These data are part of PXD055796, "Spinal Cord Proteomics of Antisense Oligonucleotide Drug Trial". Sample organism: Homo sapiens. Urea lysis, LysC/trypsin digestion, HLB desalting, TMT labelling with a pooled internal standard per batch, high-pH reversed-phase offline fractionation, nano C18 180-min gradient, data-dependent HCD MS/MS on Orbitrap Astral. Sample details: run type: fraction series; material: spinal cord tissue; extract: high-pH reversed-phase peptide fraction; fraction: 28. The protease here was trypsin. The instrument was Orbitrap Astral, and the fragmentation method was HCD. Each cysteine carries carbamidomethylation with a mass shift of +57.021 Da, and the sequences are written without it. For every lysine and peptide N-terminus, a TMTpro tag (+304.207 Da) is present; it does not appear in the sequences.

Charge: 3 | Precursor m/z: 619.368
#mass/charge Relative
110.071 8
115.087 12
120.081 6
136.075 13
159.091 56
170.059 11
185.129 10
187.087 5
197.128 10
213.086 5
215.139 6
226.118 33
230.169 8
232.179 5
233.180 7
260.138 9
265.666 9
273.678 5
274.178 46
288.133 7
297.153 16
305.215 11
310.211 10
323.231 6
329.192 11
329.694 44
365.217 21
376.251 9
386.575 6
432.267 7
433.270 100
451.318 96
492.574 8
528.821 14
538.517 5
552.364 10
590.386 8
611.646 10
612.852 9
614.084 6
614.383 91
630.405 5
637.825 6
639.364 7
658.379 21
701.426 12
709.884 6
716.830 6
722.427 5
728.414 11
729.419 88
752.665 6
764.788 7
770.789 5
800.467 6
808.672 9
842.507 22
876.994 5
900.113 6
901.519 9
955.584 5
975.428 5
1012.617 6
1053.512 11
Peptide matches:
#1 QPQAIITWYK [99%]
Elemental formula: C76[13C]14H140N16[15N]4O21 | Monoisotopic mass: 1855.0853 Da | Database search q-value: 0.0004 | Observed mass: 1855.082 Da | Stretches of unproven order: P2-Q3
Annotated peaks: 451.318: y1, 614.383: y2, 800.467: y3, 901.519: y4, 433.270: b1, 658.379: b3, 729.419: b4, 842.507: b5, 955.584: b6, 701.426: a4, 185.129: int(AI), 197.128: int(IT-H2O), 215.139: int(IT), 226.118: int(PQ), 260.138: int(TW-CO), 288.133: int(TW), 297.153: int(PQA), 136.075: immonium Y, 159.091: immonium W, 305.215: tag ion